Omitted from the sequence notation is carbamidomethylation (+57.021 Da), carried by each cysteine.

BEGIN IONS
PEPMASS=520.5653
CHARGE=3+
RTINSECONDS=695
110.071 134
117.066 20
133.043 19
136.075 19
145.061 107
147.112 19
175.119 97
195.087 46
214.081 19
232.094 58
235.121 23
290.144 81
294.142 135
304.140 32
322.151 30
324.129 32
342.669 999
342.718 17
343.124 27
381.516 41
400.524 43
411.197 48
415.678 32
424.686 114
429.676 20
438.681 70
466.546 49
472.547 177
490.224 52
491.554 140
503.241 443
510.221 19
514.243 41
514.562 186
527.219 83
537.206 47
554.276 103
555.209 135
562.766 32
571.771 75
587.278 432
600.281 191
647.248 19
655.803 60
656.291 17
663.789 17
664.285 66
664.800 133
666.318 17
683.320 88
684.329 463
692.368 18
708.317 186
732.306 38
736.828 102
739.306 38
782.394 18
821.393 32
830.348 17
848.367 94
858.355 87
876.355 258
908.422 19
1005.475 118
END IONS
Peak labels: 175.119: y1 +R, 290.144: y2 +D, 490.224: y4 +AE, 587.278: y5 +P, 294.142: y5²⁺, 684.329: y6 +P, 342.669: y6²⁺, 821.393: y7 +H, 411.197: y7²⁺, 908.422: y8 +S, 1005.475: y9 +P, 503.241: y9²⁺, 571.771: y10²⁺ +H, 600.281: y11²⁺ +G, 664.800: y12²⁺ +E, 708.317: y13²⁺ +S, 472.547: y13³⁺, 736.828: y14²⁺ +G, 491.554: y14³⁺, 145.061: b2 +SG, 232.094: b3 +S, 555.209: b6 +EGH, 739.306: b8 +PS, 876.355: b9 +H, 438.681: b9²⁺, 666.318: y6-H2O, 562.766: y10-H2O²⁺, 655.803: y12-H2O²⁺, 656.291: y12-NH3²⁺, 214.081: b3-H2O, 343.124: b4-H2O, 537.206: b6-H2O, 858.355: b9-H2O, 429.676: b9-H2O²⁺, 117.066: a2, 527.219: a6, 848.367: a9, 514.562: prec-H2O³⁺, 195.087: int(GH), 235.121: int(HP), 304.140: int(HPS-H2O), 322.151: int(HPS), 324.129: int(EGH), 510.221: int(PPAED), 110.071: imm. H
Match: SGSEGHPSHPPAEDR (99%)
Elemental formula: C63H94N22O25; Mass error: -1.3 ppm; Share of listed intensity explained: 88%; Backbone bonds with an ion: 13 of 14; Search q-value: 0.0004; Specificity: one end was not made by the enzyme; Order taken from the database: A12-E13

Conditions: Acquisition details: instrument Orbitrap Fusion ETD, fragmentation HCD. Material: synthetic peptides.